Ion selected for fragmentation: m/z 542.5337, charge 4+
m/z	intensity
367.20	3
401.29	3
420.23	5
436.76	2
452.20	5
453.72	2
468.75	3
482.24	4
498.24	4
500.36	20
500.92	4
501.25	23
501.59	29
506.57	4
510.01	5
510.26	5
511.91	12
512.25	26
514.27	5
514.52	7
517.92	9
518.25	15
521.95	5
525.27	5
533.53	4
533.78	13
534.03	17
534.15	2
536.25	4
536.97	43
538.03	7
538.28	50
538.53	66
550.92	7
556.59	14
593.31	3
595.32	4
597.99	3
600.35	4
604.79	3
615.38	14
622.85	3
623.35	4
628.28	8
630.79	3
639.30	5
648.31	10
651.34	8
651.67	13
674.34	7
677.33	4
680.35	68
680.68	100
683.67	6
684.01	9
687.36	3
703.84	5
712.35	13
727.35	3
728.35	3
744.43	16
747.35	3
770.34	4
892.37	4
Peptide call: KSC(cam)VERYPSTSKEDVRLL (prob. 0.99)
Chemical formula: C92H155N27O31S | Calculated mass: 2166.1103 Da | Backbone bonds with an ion: 11 of 17 | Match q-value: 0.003 | From protein: SET domain-containing protein (CHLRE_09g393728v5, A0A2K3DEE8) | Location: 542-559 | Stretches of unproven order: V4-E5, R6-Y7, P8-T10, R16-L18
Peak annotations: 401.29: y3, 436.76: y7²⁺, 500.36: y4, 518.25: b13³⁺, 521.95: y13³⁺, 538.03: parent-H2O⁴⁺, 538.28: parent-NH3⁴⁺, 538.53: parent-NH3⁴⁺ isotope, 556.59: b14³⁺, 597.99: y15³⁺, 604.79: b10²⁺, 615.38: y5, 622.85: y11²⁺, 623.35: y11²⁺ isotope, 639.30: b11-H2O²⁺, 648.31: b11²⁺, 651.34: y16³⁺, 651.67: y16³⁺ isotope, 680.35: y17³⁺, 680.68: y17³⁺ isotope, 703.84: b12-NH3²⁺, 712.35: b12²⁺, 744.43: y6

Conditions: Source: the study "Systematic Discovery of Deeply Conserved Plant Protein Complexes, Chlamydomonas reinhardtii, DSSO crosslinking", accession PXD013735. The sample is from Chlamydomonas reinhardtii. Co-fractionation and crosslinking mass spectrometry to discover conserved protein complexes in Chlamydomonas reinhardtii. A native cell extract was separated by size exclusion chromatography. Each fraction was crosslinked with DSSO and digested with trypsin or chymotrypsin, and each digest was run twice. Protein digestion was performed with chymotrypsin. MS2 spectra: CID, acquired on Orbitrap Fusion Lumos.